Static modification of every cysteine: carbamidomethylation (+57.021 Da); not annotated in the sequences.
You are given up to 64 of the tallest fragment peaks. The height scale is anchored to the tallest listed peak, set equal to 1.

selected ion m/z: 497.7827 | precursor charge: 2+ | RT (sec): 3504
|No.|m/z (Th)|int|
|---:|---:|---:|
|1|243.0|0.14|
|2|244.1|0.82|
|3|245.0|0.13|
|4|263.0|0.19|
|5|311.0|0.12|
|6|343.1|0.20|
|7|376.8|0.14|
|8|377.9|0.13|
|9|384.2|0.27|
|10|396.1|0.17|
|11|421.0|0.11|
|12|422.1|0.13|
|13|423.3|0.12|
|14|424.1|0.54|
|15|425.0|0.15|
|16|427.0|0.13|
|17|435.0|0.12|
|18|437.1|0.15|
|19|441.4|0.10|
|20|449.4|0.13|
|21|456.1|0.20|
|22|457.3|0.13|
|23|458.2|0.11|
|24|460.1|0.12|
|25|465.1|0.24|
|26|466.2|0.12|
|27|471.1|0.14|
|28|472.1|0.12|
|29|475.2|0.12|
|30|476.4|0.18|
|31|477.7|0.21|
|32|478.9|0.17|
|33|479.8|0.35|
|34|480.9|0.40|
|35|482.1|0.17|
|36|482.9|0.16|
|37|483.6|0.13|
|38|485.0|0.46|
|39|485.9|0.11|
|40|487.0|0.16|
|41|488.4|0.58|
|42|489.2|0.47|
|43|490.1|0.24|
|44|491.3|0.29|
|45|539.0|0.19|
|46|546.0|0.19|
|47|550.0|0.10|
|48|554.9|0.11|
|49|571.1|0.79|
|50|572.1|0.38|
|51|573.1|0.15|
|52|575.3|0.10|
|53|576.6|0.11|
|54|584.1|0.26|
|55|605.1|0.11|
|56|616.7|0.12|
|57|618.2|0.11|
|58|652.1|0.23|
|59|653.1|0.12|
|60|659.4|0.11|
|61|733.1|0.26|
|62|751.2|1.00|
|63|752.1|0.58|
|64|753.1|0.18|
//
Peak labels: 244.1 y2, 343.1 y3, 456.1 y4, 571.1 y5, 311.0 b3, 424.1 b4, 539.0 b5, 652.1 b6, 751.2 b7, 488.4 precursor-H2O(2+), 425.0 b4 M+1, 572.1 y5 M+1, 653.1 b6 M+1, 752.1 b7 M+1
Possible identities:
1) (-17.03)-QQALDLVPK (firm, 98%)
Molecular formula: C45H75N11O14; Calculated mass: 993.5495 Da; Share of listed intensity explained: 41%; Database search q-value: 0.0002; Neutral mass: 993.551 Da; Order taken from the database: Q1-A3, P8-K9

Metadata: The peptides result from digestion with trypsin. The fragmentation method was CID. Low-resolution MS/MS; allow 0.5 m/z on fragment masses.